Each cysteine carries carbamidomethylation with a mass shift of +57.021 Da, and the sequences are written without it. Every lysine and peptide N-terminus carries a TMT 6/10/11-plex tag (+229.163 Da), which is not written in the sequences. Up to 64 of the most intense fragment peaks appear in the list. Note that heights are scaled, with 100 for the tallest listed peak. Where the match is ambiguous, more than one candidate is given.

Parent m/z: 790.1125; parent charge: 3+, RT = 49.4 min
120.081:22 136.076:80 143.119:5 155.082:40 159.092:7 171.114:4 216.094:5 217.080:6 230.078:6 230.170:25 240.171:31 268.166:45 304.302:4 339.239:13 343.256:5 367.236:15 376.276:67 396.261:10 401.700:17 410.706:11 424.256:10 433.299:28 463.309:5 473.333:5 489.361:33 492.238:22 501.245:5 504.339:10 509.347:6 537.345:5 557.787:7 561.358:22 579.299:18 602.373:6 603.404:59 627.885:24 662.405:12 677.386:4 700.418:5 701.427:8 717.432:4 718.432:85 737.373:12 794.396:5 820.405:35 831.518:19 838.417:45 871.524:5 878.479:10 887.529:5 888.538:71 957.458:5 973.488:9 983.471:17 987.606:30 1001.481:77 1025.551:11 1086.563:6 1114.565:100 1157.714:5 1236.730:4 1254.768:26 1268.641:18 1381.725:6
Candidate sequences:
1. AYDGTTYLPGIVGLN(deam)NIK 98%
Modified residues: deamidation on N15
Monoisotopic mass: 2367.3092 Da
Bonds covered: 14 of 17
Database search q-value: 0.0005
Protein: Ubiquitin carboxyl-terminal hydrolase 39 (Usp39, A6IAA2)
Protein positions: 213-230
Taxon: Rattus norvegicus
Fragment matches: {"1114.565": "b8", "718.432": "y4", "136.076": "Y immonium", "1001.481": "b7", "888.538": "y6", "376.276": "y1", "603.404": "y3", "838.417": "b6", "268.166": "int(LPG)", "155.082": "int(PG)", "820.405": "b6-H2O", "489.361": "y2", "987.606": "y7", "1254.768": "y10", "230.170": "cleaved tag", "627.885": "y10^2+", "831.518": "y5", "1268.641": "b10", "579.299": "b3", "983.471": "b7-H2O", "367.236": "int(PGIV)", "737.373": "b5", "1025.551": "y17-H2O^2+", "424.256": "int(PGIVG)", "973.488": "a7", "1086.563": "a8", "230.078": "int(N(deam)N)", "1381.725": "b11", "700.418": "y4-H2O", "143.119": "int(GI-CO)", "1157.714": "y9", "537.345": "int(PGIVGL)", "171.114": "int(GI)"}

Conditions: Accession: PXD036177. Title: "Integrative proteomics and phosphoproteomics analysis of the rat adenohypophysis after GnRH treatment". The sample was prepared from Rattus norvegicus. The peptides come from proteins digested with trypsin. Instrument: Q Exactive HF; fragmentation: HCD.